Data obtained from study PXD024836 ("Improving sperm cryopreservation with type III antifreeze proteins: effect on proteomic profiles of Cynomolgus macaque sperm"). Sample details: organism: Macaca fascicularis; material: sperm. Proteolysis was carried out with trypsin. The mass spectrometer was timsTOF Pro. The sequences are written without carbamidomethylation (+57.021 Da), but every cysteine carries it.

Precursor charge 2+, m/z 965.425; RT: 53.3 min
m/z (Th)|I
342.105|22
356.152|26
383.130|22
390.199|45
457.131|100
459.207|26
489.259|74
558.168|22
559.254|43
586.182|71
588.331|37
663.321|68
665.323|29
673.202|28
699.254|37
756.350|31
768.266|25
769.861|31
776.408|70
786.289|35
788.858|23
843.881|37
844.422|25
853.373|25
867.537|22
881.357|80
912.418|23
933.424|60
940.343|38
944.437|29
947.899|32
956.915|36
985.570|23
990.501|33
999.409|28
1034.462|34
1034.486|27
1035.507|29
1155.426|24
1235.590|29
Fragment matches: y4 (489.259), y6 (663.321), y7 (776.408), y9 (990.501), y15²⁺ (843.881), b8 (940.343), y13-NH3²⁺ (756.350), parent-NH3²⁺ (956.915)
Sequences that fit:
* DQGTSQCYDVLSSDVQK: 60%
Measured neutral mass: 1928.835 Da